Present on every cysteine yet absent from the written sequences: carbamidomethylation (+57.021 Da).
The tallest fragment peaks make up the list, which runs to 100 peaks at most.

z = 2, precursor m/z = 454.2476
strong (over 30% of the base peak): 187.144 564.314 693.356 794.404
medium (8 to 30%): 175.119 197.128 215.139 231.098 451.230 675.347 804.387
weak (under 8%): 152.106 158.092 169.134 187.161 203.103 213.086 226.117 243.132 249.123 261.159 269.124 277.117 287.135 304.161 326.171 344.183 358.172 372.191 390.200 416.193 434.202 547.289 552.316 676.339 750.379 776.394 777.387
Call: ITELFER [confident, 99%]
Modifications: none
Error: -0.5 ppm
Matched intensity: 92%
Taxon: Aquifex aeolicus
Order not shown by the fragments: none
Annotated peaks:
- y1-NH3+, 158.092
- y1+, 175.119
- a2+, 187.144
- b2-H2O+, 197.128
- TE-CO internal, 203.103
- TE-H2O internal, 213.086
- b2+, 215.139
- TE internal, 231.098
- EL internal, 243.132
- FE-CO internal, 249.123
- LF internal, 261.159
- FE internal, 277.117
- y2-NH3+, 287.135
- y2+, 304.161
- b3-H2O+, 326.171
- b3+, 344.183
- ELF-H2O internal, 372.191
- ELF internal, 390.200
- y3-NH3+, 434.202
- y3+, 451.230
- y4-NH3+, 547.289
- y4+, 564.314
- y5-H2O+, 675.347
- y5+, 693.356
- y6-H2O+, 776.394
- y6+, 794.404

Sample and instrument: Organism of origin: Aquifex aeolicus. The sample: strain: VF5; material: cells; medium: SME mineral medium with H2/CO2 and thiosulfate; time: late exponential phase; extract: soluble fraction. Peptides were produced with trypsin as the protease. Instrument = Q Exactive; fragmentation = HCD.